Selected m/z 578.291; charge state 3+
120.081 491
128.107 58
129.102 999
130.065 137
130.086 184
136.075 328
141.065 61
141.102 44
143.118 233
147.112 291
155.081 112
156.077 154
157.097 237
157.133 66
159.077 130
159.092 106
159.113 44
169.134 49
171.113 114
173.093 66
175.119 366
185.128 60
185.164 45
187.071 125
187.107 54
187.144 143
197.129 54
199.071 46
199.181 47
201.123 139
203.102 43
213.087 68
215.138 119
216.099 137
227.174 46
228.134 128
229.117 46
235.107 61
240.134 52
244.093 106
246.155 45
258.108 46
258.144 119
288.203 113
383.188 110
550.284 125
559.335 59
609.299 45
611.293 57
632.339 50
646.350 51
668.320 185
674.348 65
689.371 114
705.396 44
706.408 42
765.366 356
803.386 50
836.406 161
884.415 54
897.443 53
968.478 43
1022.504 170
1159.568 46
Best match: GVAFQAHSVAPGSFMAR
Match confidence: confident, 99%
Other candidates: none
Formula: C77H117N23O21S; Theoretical neutral mass: 1731.8515 Da; Share of listed intensity explained: 53%; Cleavages seen: 10 of 16; Protein match: GAS2-like protein 1 (Gas2l1, Q8JZP9); Position in protein: 84-100; Protein's organism: Mus musculus; Measured neutral mass: 1731.851 Da
Ions assigned:
120.081 491 immonium F
128.107 58 n/a
129.102 999 a2
130.065 137 n/a
130.086 184 n/a
136.075 328 n/a
141.065 61 n/a
141.102 44 n/a
143.118 233 VA-28 internal
147.112 291 n/a
155.081 112 PG internal
156.077 154 n/a
157.097 237 b2
157.133 66 n/a
159.077 130 n/a
159.092 106 n/a
159.113 44 SV-28 internal
169.134 49 n/a
171.113 114 VA internal
173.093 66 n/a
175.119 366 y1
185.128 60 n/a
185.164 45 n/a
187.071 125 n/a
187.107 54 SV internal
187.144 143 n/a
197.129 54 n/a
199.071 46 n/a
199.181 47 n/a
201.123 139 n/a
203.102 43 n/a
213.087 68 n/a
215.138 119 n/a
216.099 137 n/a
227.174 46 n/a
228.134 128 b3
229.117 46 n/a
235.107 61 SF internal
240.134 52 SVA-18 internal
244.093 106 n/a
246.155 45 y2
258.108 46 n/a
258.144 119 SVA internal
288.203 113 n/a
383.188 110 y7^2
550.284 125 n/a
559.335 59 n/a
609.299 45 n/a
611.293 57 y5
632.339 50 n/a
646.350 51 n/a
668.320 185 y6
674.348 65 n/a
689.371 114 n/a
705.396 44 n/a
706.408 42 n/a
765.366 356 y7
803.386 50 n/a
836.406 161 y8
884.415 54 n/a
897.443 53 b9
968.478 43 b10
1022.504 170 y10
1159.568 46 y11

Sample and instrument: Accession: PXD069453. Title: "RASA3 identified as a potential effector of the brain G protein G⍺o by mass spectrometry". The sample analysed here came from Mus musculus. Conditions of this sample: material: whole brain lysate immunoprecipitate; treatment: control IgG IP; extract: gel plug in-gel tryptic digest. For digestion, trypsin was used. The experiment used Q Exactive Plus as its mass spectrometer.